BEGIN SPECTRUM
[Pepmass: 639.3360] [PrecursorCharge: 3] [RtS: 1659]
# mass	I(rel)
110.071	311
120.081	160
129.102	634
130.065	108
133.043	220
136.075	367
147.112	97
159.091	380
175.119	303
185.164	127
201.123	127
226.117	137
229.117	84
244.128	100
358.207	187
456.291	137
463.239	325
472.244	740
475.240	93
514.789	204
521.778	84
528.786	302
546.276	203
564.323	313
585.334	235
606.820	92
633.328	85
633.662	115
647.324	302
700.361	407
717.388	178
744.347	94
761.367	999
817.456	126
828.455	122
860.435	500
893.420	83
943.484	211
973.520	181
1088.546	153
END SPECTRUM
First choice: RVTVEDKDLVNTANWR
Chance of being right: 0.99
Monoisotopic mass: 1914.9912 Da
Mass error: -2.6 ppm
Explained intensity: 66%
Bond coverage: 11 of 15
Fragment assignments: y1 175.12; y3 475.24; y4 546.28; y5 647.32; y6 761.37; y7 860.44; y8 973.52; y9 1088.55; b4 456.29; b5 585.33; b6 700.36; b7 828.46; b8 943.48; b8++ 472.24; b9++ 528.79; y6-NH3 744.35; b2-NH3++ 120.08; b8-H2O++ 463.24; precursor-H2O+++ 633.33; precursor-NH3+++ 633.66; internal VT 201.12; internal VE 229.12; internal DK 244.13; W immonium 159.09

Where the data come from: This one is from Homo sapiens. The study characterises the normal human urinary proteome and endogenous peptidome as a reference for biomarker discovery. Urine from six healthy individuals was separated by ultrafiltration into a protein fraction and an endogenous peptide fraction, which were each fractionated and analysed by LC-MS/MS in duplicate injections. Sample details: material: urine; clinical group: healthy; extract: protein fraction (ultrafiltration retentate, digested); fraction: fraction 7-9; method: LC-MS/MS, Q Exactive. Dissociation method: HCD.